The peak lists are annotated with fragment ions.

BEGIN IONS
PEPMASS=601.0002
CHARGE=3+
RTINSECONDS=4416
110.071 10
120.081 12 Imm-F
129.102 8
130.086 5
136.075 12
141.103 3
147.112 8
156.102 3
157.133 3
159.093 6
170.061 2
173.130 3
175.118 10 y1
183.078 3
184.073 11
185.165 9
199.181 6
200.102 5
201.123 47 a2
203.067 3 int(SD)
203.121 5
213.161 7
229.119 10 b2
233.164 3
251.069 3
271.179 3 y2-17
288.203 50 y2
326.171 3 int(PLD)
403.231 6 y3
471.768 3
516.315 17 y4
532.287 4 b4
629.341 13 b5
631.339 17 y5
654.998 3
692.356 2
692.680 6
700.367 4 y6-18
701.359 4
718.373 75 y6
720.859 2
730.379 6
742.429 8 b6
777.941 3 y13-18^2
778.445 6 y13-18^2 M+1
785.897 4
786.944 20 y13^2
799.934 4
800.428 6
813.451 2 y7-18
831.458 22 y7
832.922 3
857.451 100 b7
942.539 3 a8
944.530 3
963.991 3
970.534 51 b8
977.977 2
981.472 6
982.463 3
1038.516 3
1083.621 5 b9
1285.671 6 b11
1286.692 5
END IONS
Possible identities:
1. DIFRPLDILSDLDLR (very strong, 99%)
Precursor error: +0.3 ppm
Intensity explained: 73%
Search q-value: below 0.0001
Protein's organism: Mus musculus
Order taken from the database: D1-I2, F3-R4

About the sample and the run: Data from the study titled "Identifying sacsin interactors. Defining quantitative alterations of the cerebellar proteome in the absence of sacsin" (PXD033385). The study's record names Homo sapiens and Mus musculus. Sample conditions: strain: C57BL/6; material: cerebellum; genotype: Sacs knockout; extract: whole tissue lysate (8 M urea); method: Orbitrap Exploris 480. The peptides come from proteins digested with trypsin. Fragmented by HCD.